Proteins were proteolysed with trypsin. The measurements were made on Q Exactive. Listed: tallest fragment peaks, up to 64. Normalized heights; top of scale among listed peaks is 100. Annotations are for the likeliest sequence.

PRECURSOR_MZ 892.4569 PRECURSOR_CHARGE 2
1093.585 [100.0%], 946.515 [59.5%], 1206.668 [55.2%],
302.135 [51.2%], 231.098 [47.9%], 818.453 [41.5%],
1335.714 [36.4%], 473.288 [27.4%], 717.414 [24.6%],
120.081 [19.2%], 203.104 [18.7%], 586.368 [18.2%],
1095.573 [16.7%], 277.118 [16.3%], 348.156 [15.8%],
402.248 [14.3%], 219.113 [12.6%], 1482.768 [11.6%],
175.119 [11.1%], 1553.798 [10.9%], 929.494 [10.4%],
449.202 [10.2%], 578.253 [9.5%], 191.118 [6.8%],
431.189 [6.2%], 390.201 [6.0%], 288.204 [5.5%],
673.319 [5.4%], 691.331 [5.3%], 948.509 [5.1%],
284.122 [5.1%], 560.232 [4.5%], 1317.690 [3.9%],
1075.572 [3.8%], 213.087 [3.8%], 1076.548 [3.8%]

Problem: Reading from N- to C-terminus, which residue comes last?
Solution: Arginine [R].

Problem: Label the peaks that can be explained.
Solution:
imm F: 120.081
y1: 175.119
int(AF-28): 191.118
a2: 203.104
b2-18: 213.087
int(AF): 219.113
b2: 231.098
int(FE): 277.118
b3-18: 284.122
y2: 288.204
b3: 302.135
int(EAF): 348.156
int(FEL): 390.201
y3: 402.248
b4-18: 431.189
b4: 449.202
y4: 473.288
b5-18: 560.232
b5: 578.253
y5: 586.368
b6-18: 673.319
b6: 691.331
y6: 717.414
y7: 818.453
y8-17: 929.494
y8: 946.515
y9-18: 1075.572
y9-17: 1076.548
y9: 1093.585
y10: 1206.668
y11-18: 1317.690
y11: 1335.714
y12: 1482.768

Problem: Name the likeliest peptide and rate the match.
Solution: TEAFELFQTMLANLR
Assignment confidence: near certain

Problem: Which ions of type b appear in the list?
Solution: b2, b3, b4, b5 and b6.